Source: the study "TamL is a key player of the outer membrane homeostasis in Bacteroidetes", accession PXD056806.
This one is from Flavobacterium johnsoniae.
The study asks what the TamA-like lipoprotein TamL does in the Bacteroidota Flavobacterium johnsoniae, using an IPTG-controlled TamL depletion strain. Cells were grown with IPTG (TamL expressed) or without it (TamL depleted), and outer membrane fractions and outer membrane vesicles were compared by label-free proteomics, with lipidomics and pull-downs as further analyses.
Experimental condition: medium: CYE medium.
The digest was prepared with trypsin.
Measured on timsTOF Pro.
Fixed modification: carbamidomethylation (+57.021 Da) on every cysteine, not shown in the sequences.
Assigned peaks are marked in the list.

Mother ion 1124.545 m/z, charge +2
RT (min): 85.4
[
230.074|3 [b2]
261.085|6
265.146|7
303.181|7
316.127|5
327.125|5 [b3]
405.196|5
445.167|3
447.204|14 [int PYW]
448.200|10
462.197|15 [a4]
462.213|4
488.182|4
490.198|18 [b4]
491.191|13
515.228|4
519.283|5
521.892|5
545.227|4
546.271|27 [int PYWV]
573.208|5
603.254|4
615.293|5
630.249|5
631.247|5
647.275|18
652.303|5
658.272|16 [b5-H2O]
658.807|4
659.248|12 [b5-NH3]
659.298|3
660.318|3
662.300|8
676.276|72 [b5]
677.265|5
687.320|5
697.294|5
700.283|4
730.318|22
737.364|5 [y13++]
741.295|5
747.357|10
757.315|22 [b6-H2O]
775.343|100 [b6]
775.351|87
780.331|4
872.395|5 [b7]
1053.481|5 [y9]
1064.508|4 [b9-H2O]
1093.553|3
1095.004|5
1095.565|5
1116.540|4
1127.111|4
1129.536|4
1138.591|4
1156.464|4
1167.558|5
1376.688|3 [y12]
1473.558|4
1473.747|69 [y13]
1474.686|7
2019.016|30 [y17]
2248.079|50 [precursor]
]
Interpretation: DNPYWVPPIIADELESFDK - probable, 90%
Mods: none
Calculated mass: 2247.0736 Da
Bond coverage: 7 of 18